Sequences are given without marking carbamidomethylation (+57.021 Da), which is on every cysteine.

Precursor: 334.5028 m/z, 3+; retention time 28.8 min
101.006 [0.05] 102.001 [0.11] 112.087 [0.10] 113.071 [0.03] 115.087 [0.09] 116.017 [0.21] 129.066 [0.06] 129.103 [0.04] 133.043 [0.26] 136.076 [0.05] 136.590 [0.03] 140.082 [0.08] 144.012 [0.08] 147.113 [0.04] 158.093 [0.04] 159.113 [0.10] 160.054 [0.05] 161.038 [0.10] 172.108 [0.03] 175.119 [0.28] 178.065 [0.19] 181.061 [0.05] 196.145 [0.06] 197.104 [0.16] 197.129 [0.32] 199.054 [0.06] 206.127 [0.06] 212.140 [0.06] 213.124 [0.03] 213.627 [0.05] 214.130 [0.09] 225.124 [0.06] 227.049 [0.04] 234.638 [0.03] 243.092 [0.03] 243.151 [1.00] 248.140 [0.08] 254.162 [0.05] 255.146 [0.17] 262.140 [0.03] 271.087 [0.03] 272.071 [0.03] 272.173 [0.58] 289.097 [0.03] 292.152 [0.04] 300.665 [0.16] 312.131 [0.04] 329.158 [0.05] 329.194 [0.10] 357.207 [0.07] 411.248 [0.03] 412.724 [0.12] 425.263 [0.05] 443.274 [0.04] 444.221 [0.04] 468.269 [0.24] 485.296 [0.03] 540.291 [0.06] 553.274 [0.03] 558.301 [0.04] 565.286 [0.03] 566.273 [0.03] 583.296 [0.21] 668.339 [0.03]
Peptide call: CQLDGRPR
Confidence in the match: confident
PTMs: only the fixed ones | Calculated monoisotopic mass: 1000.4872 Da | Intensity explained: 57%
Matched peaks: y1 175.119 | y2 272.173 | y2++ 136.590 | y4 485.296 | y4++ 243.151 | y5++ 300.665 | y6++ 357.207 | b2 289.097 | y1-NH3 158.093 | y2-H2O 254.162 | y2-NH3 255.146 | y3-NH3 411.248 | y3-NH3++ 206.127 | y4-NH3 468.269 | y4-NH3++ 234.638 | y5-NH3 583.296 | y5-NH3++ 292.152 | y7-NH3++ 412.724 | b2-H2O 271.087 | b2-NH3 272.071 | a1 133.043 | internal GR 214.130 | internal DGR 329.158 | Imm-R-NH3 112.087

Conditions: The biological source of the sample is Fusobacterium nucleatum subsp. nucleatum ATCC 23726. Sample details: strain: ATCC 23726; material: cells; genome: NZ_CP028109.1. Protease used: trypsin. Acquisition: HCD on Orbitrap Fusion.